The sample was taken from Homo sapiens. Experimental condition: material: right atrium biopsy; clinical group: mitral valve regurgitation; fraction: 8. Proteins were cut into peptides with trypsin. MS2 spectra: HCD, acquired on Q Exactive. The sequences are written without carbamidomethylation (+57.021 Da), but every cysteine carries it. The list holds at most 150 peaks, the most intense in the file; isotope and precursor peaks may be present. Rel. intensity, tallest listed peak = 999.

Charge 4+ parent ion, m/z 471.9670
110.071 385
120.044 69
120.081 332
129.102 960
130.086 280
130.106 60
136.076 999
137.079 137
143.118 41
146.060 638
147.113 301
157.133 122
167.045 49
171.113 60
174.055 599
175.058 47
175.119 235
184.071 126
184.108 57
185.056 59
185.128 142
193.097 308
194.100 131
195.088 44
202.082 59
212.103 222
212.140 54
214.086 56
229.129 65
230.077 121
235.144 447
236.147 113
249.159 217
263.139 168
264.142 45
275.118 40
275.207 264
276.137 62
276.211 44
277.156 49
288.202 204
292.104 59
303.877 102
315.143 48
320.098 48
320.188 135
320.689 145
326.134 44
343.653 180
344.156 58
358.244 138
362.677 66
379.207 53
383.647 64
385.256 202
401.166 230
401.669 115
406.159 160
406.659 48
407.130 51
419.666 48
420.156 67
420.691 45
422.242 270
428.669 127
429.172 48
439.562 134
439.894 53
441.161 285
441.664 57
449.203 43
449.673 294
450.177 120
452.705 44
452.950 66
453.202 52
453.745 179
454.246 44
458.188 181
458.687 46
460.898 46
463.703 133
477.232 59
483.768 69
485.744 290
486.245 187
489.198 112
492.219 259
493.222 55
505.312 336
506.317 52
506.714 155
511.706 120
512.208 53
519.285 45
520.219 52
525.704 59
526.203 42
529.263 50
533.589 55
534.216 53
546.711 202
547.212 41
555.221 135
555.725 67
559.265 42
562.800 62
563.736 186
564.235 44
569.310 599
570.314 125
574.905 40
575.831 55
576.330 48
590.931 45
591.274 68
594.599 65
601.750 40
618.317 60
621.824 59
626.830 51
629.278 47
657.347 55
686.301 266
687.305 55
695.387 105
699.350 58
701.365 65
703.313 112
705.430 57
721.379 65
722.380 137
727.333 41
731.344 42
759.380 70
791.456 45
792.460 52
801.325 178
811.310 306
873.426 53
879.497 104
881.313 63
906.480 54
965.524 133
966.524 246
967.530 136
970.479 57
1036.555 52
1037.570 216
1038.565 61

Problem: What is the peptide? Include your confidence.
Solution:
1) NDGHYRGDPNW[+3.9949]FM[+15.9949]KK: 0.90

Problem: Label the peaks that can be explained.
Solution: H immonium = 110.071 | F immonium = 120.081 | y1-H2O = 129.102 | y1-NH3 = 130.086 | y1-H2O iso1 = 130.106 | Y immonium = 136.076 | Y immonium iso1 = 137.079 | y1 = 147.113 | a2 = 202.082 | b2 = 230.077 | y2 = 275.207 | y2 iso1 = 276.211 | y3-CH4SO = 358.244 | b4-NH3 = 407.130 | y3 = 422.242 | b8-NH3 2+ = 449.673 | b8-NH3 2+ iso1 = 450.177 | y7-CH4SO 2+ = 453.745 | y7-CH4SO 2+ iso1 = 454.246 | b8 2+ = 458.188 | b8 2+ iso1 = 458.687 | y7-NH3 2+ = 477.232 | y7 2+ = 485.744 | y7 2+ iso1 = 486.245 | internal YRGD = 492.219 | internal YRGD iso1 = 493.222 | y4-CH4SO = 505.312 | y4-CH4SO iso1 = 506.317 | b9 2+ = 506.714 | y12 3+ = 533.589 | b10-NH3 2+ = 555.221 | b10-NH3 2+ iso1 = 555.725 | b10 2+ = 563.736 | b10 2+ iso1 = 564.235 | y4 = 569.310 | y4 iso1 = 570.314 | y5-CH4SO = 695.387 | y11-CH4SO 2+ = 699.350 | y11 2+ = 731.344 | y5 = 759.380 | y6 = 873.426 | y7-CH4SO = 906.480 | y7 = 970.479

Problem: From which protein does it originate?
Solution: Transgelin (TAGLN, Q01995), residues 141 to 155.